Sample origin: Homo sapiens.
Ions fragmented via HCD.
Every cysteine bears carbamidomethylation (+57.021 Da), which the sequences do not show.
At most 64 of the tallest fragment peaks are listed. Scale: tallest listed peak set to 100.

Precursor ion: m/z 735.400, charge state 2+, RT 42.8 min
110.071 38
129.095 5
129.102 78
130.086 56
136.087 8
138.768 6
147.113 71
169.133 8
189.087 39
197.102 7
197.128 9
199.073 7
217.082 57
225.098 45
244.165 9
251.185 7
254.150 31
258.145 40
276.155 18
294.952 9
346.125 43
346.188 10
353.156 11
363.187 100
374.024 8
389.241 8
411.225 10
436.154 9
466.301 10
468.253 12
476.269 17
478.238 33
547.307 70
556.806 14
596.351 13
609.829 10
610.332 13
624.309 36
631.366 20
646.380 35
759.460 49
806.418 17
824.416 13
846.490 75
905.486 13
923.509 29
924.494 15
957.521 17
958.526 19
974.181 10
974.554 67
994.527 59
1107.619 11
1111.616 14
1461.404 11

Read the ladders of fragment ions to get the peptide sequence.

Precursor at m/z 735.400 and 2+, hence neutral mass 1468.785 Da.

The y ladder begins at 19.018 (water plus a proton) and is read from the C-terminus:
y1 147.113: +128.095 = K
y2 276.155: +129.042 = E
y3 363.187: +87.032 = S
y4 476.269: +113.082 = L/I
y5 547.307: +71.038 = A
y6 646.380: +99.073 = V
y7 759.460: +113.080 = L/I
y8 846.490: +87.030 = S
y9 974.554: +128.064 = Q
y10 1111.616: +137.062 = H
From the final y ion to the full peptide (MH+): 358.18 = an open gap

b ions: N-terminus first, starting mass one proton (1.007):
b 624.309: +623.302 = an open gap
b 824.416: +200.107 = a gap, perhaps L/I + S, or T + V
b 994.527: +170.111 = a gap, perhaps A + V, or G + L/I
b 1107.619: +113.092 = L/I
From the last b ion to the whole peptide (MH+ - H2O): 344.16 = an open gap

What the steps support is [gap 358.18]HQSLVALSEK; they leave the rest open. Mass does not tell L from I, so L stands for either.

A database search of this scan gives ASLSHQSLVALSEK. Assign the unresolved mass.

358.18: ASLS, 358.185 by calculation
Calculated mass 1468.789 Da; observed 1468.785 Da.

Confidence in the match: very high
Interpreted peaks: 363.187 y3 | 129.102 y1-18 | 846.490 y8 | 147.113 y1 | 547.307 y5 | 974.554 y9 | 994.527 b10 | 217.082 int. SE | 130.086 y1-17 | 759.460 y7 | 225.098 int. SH | 258.145 y2-18 | 189.087 int. SE-28 | 110.071 H immonium | 624.309 b6 | 646.380 y6 | 478.238 b5-18 | 254.150 b3-18 | 923.509 b9 | 958.526 y9-17 13C | 276.155 y2 | 476.269 y4 | 806.418 b8-18 | 957.521 y9-17 | 1111.616 y10 | 905.486 b9-18 | 824.416 b8 | 1107.619 b11 | 353.156 int. SHQ | 244.165 a3 | 197.102 int. SH-28 | 199.073 int. SE-18